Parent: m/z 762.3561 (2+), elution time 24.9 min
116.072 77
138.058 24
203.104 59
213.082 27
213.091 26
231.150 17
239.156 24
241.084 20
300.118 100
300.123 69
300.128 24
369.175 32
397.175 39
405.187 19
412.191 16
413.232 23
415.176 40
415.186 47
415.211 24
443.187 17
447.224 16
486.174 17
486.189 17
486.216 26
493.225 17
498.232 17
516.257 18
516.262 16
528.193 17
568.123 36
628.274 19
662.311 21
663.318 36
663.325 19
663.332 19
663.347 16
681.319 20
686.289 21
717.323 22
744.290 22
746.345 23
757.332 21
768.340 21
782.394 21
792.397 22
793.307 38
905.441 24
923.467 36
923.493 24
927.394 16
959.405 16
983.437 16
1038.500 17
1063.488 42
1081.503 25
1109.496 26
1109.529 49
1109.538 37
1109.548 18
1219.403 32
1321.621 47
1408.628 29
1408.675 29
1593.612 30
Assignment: DKGQSFFIDAPDSP 99%
Chemical formula: C68H98N16O24 | Theoretical neutral mass: 1522.6940 Da | Intensity explained: 41% | Bonds covered: 7 of 13 | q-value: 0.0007 | Precursor neutral mass: 1522.698 Da | Residues the ladder does not order: K2-F6, F7-I8, P11-D12
Ions assigned:
116.072  y1
203.104  y2
300.118  y3-H2O
300.123  internal PDS
397.175  y4-H2O
412.191  b4-NH3
415.186  y4
447.224  internal FIDA
486.216  y5
498.232  b5-H2O
663.318  b6
905.441  b8-H2O
923.467  b8
1038.500  b9
1109.529  b10
1321.621  b12
1408.628  b13
1408.675  y13

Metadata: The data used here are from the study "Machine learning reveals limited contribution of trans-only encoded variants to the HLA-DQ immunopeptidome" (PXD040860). Origin (species): Homo sapiens. Sample conditions: run type: fraction series; strain: IHW09084; material: HLA-homozygous B lymphoblastoid cells; medium: RPMI with 15% fetal bovine serum and sodium pyruvate; extract: HLA-DQ-bound peptides (SPVL3 antibody affinity eluate); fraction: RP-HPLC fraction 21. Digestion: none; peptides measured without protease treatment. MS used: TripleTOF 5600.